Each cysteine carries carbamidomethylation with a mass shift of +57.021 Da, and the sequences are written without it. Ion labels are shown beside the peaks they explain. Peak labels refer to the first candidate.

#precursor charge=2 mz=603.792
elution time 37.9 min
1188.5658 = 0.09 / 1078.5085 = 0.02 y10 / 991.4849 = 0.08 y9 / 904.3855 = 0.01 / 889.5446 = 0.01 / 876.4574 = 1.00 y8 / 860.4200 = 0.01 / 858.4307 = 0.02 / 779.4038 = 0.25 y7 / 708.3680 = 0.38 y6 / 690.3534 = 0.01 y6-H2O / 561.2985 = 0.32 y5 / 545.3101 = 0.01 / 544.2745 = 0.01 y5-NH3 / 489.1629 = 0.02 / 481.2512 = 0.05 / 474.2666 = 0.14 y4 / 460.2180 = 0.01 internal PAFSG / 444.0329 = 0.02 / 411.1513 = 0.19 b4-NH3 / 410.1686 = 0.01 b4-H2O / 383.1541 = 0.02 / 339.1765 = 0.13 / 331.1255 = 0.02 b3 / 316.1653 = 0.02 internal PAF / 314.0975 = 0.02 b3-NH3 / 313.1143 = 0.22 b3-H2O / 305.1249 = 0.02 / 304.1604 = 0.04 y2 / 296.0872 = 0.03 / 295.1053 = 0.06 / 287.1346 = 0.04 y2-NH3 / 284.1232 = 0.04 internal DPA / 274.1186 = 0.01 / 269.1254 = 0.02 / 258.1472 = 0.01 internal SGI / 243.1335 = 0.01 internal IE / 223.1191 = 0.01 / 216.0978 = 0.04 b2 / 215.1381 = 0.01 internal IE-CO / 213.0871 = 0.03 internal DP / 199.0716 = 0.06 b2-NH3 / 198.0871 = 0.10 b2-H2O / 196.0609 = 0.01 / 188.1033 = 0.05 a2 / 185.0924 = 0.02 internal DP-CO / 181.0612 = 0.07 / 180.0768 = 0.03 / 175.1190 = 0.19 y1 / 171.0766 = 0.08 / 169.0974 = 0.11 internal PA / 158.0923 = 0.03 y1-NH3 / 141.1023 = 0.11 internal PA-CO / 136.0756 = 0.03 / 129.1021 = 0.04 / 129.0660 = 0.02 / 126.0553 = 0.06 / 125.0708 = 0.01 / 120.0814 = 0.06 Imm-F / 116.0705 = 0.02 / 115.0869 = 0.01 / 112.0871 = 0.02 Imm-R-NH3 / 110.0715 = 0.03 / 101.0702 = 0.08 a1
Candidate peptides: {"QSDPAFSGIER": 0.99}
Modifications: none
Formula: C51H79N15O19
Theoretical neutral mass: 1205.5677 Da
Bond coverage: 9 of 10

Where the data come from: Conditions of this sample: material: cell pellet. The peptides come from proteins digested with trypsin. The mass spectrometer used for acquisition was Q Exactive.